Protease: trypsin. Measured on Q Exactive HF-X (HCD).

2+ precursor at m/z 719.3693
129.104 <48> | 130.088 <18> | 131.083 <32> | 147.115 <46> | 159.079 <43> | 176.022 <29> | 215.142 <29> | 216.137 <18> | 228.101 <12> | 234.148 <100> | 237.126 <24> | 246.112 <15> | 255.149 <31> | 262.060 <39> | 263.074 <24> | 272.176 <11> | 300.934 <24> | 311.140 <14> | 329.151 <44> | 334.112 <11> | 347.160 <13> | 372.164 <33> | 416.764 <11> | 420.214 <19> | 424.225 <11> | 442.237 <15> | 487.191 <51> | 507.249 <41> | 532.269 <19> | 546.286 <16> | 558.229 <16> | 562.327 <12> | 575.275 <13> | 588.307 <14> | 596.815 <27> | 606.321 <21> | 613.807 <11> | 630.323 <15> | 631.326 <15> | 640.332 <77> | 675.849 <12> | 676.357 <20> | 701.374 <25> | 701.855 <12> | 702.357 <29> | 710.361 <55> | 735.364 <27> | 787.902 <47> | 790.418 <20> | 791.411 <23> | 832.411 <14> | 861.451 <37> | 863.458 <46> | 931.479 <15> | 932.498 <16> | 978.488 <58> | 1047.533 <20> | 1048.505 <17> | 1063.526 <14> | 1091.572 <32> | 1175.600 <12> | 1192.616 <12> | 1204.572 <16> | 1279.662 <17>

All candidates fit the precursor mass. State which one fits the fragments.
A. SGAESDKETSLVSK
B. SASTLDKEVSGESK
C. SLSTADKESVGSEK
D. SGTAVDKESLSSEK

SASTLDKEVSGESK, candidate B. Compare the matched b and y ions: 4 for A, 22 for B, 9 for C and 5 for D.

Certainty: 99%
Fragment ions: 234.148 (y2), 640.332 (y12++), 978.488 (y9), 710.361 (precursor-H2O++), 129.104 (y1-H2O), 863.458 (y8), 147.115 (y1), 329.151 (b4-H2O), 159.079 (b2), 507.249 (y5), 131.083 (a2), 1091.572 (y10), 215.142 (internal-TL), 735.364 (y7), 596.815 (y11++), 606.321 (y6), 676.357 (y13++ iso1), 420.214 (y4), 216.137 (y2-H2O), 130.088 (y1-NH3), 1279.662 (y12), 1204.572 (b12), 546.286 (y10++), 631.326 (y12-H2O++), 442.237 (b5-H2O), 246.112 (b3), 931.479 (b9), 588.307 (y6-H2O), 832.411 (b8), 575.275 (b6), 347.160 (b4), 675.849 (y13++), 1192.616 (y11), 1175.600 (y11-NH3), 228.101 (b3-H2O)